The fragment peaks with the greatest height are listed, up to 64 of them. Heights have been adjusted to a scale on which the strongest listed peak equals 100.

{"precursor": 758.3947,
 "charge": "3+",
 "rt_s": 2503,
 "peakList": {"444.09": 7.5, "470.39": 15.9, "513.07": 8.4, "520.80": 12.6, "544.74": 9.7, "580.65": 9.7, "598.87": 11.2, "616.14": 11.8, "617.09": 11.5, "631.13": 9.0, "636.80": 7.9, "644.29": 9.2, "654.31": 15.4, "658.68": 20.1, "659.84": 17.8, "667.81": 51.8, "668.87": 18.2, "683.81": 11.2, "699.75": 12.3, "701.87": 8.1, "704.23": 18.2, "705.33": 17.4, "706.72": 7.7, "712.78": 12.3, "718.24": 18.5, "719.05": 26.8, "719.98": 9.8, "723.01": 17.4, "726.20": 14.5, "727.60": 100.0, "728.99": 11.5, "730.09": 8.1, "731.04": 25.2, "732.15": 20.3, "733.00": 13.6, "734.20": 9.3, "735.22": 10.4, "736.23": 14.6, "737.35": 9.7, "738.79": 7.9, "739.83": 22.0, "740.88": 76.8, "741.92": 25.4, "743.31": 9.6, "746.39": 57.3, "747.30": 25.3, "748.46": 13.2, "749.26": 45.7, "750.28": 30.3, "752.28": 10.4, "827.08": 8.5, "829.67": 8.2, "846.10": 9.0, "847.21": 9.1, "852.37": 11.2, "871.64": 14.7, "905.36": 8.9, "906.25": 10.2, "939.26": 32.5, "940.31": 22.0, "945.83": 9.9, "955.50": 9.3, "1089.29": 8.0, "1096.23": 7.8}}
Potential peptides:
#1 YNSPHPTLADHTPILTAPATR (prob. 0.95)
Molecular formula: C101H157N29O31
Mass error: +1.0 ppm
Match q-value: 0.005
Identified fragments:
mz,ion
667.81,b12++
738.79,y14++
939.26,y9
940.31,y9 isotope

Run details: The digest was prepared with trypsin. Peptide fragmentation: CID. Fragment masses are of low resolution, good to about 0.5 m/z.